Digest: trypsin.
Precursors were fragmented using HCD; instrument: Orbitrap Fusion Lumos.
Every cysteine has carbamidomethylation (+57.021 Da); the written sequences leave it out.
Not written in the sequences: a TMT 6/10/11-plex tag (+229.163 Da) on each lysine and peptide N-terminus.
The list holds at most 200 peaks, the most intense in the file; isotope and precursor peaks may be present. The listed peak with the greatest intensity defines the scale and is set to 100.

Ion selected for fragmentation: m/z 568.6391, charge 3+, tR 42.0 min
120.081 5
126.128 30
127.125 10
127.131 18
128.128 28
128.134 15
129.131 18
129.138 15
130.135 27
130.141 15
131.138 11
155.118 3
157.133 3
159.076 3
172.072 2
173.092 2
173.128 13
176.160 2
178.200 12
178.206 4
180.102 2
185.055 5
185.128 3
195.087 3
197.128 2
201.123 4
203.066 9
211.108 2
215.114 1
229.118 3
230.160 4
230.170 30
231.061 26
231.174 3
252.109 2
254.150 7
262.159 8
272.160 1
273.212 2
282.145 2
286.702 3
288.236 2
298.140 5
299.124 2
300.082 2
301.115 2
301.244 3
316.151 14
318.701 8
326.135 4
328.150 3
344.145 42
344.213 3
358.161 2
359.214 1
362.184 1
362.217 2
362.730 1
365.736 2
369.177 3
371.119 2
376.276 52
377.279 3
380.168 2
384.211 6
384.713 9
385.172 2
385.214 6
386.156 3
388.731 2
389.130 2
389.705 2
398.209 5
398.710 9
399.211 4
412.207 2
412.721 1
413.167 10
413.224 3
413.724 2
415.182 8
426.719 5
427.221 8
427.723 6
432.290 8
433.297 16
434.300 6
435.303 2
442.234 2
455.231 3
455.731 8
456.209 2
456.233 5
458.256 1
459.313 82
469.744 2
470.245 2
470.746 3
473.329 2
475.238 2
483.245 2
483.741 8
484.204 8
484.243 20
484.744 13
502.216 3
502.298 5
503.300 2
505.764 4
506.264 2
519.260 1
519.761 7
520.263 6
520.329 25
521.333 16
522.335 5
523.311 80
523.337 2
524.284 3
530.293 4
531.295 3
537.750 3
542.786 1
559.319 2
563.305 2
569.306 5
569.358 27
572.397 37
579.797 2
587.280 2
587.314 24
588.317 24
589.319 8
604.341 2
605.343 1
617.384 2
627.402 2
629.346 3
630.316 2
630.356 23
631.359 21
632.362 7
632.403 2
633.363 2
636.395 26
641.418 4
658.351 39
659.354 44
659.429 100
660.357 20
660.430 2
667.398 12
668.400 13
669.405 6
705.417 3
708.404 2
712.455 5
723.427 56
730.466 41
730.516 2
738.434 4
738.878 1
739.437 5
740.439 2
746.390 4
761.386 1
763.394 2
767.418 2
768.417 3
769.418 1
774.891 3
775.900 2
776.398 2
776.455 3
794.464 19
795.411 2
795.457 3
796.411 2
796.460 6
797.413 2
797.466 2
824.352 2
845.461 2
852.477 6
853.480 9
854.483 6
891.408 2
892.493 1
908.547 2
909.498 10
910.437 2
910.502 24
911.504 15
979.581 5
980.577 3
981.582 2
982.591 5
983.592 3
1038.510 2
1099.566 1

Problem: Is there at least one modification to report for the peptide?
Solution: No reportable modification.

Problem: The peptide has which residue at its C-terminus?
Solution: It is lysine (K).

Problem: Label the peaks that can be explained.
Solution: 376.276 y1 +K, 433.297 y2 +G, 520.329 y3 +S, 667.398 y4 +F, 738.434 y5 +A, 795.457 y6 +G, 852.477 y7 +G, 909.498 y8 +G, 344.213 b2 +GG, 530.293 b3 +W, 587.314 b4 +G, 658.351 b5 +A, 795.411 b6 +H, 398.209 b6(2+), 426.719 b7(2+) +G, 455.231 b8(2+) +G, 483.741 b9(2+) +G, 519.260 b10(2+) +A, 502.298 a3, 559.319 a4, 630.356 a5, 767.418 a6, 120.081 Imm-F, 230.170 whole tag, 126.128 tag reporter, 127.125 tag reporter, 127.131 tag reporter, 128.128 tag reporter, 128.134 tag reporter, 129.131 tag reporter, 129.138 tag reporter, 130.135 tag reporter, 130.141 tag reporter, 131.138 tag reporter, 231.174 whole tag+i, 377.279 y1+i, 434.300 y2+i, 435.303 y2+2i, 503.300 a3+i, 521.333 y3+i, 522.335 y3+2i, 523.337 y3+3i

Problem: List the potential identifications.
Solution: GGWGAHGGGAFSGK (99%)

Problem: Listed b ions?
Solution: b2, b3, b4, b5, b6, b7, b8, b9 and b10.

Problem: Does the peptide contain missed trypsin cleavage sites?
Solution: None were missed.

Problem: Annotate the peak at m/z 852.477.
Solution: The m/z 852.477 peak is y7, meaning the last 7 residues (GGAFSGK), charge 1+.